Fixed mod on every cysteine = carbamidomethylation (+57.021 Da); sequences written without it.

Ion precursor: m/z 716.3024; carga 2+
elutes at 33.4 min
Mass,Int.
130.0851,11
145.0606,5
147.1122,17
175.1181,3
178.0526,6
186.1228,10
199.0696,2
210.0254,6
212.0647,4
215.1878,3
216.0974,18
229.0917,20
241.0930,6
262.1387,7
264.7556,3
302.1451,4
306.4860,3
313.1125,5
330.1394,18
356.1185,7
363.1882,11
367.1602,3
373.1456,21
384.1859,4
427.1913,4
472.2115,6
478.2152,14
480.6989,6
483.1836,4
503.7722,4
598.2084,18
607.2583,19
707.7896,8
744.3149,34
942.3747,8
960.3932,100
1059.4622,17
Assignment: [+43.0058]-TNNVSEHEDTDK
Reliability: 0.90
PTMs: carbamylation on the N-terminus; Matched intensity: 73%; Cleavages seen: 9 of 11; Neutral mass: 1430.590 Da; Stretches of unproven order: S5-E6
Peak annotations:
m/z 130.09: y1-NH3
m/z 145.06: b1
m/z 147.11: y1
m/z 229.09: internal NN
m/z 241.09: b2-H2O
m/z 262.14: y2
m/z 356.12: b3-NH3
m/z 363.19: y3
m/z 373.15: b3
m/z 472.21: b4
m/z 478.22: y4
m/z 480.70: y8^2
m/z 483.18: internal SEHE
m/z 607.26: y5
m/z 707.79: precursor-NH3^2
m/z 744.31: y6
m/z 942.37: y8-H2O
m/z 960.39: y8
m/z 1059.46: y9

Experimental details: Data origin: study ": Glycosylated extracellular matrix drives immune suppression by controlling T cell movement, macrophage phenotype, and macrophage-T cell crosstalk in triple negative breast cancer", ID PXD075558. The material is from Homo sapiens. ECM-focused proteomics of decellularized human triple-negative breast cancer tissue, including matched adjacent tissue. Enzymatic digestion was performed using trypsin. The experiment used Q Exactive as its mass spectrometer.